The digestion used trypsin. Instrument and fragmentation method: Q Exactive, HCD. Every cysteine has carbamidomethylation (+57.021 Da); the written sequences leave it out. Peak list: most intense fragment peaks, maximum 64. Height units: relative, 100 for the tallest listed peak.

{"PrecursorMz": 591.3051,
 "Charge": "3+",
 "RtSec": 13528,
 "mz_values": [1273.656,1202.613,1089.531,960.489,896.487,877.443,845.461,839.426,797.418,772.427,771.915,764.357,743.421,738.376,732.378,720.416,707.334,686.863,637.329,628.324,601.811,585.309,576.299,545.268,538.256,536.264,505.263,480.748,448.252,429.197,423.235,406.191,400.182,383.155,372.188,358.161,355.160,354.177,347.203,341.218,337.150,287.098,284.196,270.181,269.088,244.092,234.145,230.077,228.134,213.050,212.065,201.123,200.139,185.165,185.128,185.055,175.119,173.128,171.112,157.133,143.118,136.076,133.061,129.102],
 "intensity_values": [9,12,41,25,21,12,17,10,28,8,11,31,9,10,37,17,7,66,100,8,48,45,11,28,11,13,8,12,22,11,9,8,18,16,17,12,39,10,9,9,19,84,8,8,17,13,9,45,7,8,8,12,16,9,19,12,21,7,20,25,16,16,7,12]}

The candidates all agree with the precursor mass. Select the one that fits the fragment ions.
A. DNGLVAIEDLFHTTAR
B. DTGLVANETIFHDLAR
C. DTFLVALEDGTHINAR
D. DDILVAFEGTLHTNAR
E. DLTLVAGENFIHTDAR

Answer A: DNGLVAIEDLFHTTAR. Matching b and y ions: 20 for A, 2 for B, 2 for C, 1 for D and 1 for E.

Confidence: confident
Matched peaks: 143.12 (int(GL-CO)); 157.13 (int(AI-CO)); 171.11 (int(GL)); 175.12 (y1); 185.13 (int(AI)); 212.07 (b2-H2O); 213.05 (b2-NH3); 230.08 (b2); 269.09 (b3-H2O); 270.18 (int(GLV)); 284.20 (int(LVA)); 287.10 (b3); 341.22 (int(GLVA)); 347.20 (y3); 358.16 (int(IED)); 372.19 (a4); 383.16 (b4-NH3); 400.18 (b4); 423.24 (y7++); 429.20 (int(AIED)); 448.25 (y4); 480.75 (y8++); 536.26 (y9-H2O++); 545.27 (y9++); 585.31 (y5); 601.81 (y10++); 628.32 (y11-H2O++); 637.33 (y11++); 686.86 (y12++); 732.38 (y6); 771.92 (y14++); 845.46 (y7); 960.49 (y8); 1089.53 (y9); 1202.61 (y10); 1273.66 (y11)